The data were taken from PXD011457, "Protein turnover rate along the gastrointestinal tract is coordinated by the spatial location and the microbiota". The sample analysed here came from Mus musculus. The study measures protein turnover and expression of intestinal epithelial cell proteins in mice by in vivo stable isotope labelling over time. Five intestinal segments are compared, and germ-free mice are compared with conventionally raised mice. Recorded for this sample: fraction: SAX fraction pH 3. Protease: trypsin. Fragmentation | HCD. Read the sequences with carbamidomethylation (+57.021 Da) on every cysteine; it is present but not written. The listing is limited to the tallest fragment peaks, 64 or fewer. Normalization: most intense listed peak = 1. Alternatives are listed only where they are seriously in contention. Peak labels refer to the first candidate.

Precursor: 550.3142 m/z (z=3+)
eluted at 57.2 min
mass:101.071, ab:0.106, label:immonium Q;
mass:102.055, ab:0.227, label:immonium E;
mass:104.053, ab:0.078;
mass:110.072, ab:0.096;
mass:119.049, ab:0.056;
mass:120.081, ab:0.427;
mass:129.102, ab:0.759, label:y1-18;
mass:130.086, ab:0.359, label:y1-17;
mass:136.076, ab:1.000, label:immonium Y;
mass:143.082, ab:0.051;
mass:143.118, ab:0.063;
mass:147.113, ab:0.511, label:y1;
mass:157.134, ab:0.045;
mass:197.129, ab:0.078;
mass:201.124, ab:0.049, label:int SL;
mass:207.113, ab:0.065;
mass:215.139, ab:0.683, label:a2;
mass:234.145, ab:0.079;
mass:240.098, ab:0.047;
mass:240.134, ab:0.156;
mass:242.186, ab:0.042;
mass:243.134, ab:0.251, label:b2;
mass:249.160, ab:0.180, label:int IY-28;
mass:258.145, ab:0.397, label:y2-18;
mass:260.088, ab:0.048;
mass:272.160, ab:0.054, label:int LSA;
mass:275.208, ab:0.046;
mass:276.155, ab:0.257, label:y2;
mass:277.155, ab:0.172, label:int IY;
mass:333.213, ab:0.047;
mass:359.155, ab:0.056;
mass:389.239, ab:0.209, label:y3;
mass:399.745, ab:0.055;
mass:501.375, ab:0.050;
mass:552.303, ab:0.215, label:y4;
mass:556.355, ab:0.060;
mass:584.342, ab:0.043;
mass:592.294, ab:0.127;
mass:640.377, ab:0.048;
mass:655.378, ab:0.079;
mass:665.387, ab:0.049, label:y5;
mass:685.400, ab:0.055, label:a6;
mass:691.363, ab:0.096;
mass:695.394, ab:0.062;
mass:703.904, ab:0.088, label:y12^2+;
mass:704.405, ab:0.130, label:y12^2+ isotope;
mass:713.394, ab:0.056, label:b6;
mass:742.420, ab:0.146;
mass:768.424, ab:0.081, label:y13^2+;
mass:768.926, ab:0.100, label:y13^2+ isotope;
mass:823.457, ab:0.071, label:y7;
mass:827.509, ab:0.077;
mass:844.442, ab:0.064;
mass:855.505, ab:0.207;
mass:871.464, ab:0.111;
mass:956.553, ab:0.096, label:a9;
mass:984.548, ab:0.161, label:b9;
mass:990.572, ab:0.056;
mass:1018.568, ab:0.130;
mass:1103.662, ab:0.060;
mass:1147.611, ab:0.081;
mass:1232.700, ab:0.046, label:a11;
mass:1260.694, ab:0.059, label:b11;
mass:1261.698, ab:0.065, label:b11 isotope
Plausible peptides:
1) LEQVRSLSAIYLEK: 0.99
Molecular formula: C74H125N19O23; Calculated mass: 1647.9196 Da; Error: +0.7 ppm; Cleavages seen: 9 of 13; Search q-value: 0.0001; Source protein: Plectin (Plec, Q9QXS1); Organism: Mus musculus; Measured neutral mass: 1647.921 Da
Probably co-isolated: KADIGVAMGIVGSDVSK/3 at m/z 549.63, with 234.145 = y2, 333.213 = y3, 584.342 = b6, 592.294 = y6, 655.378 = b7, 691.363 = y7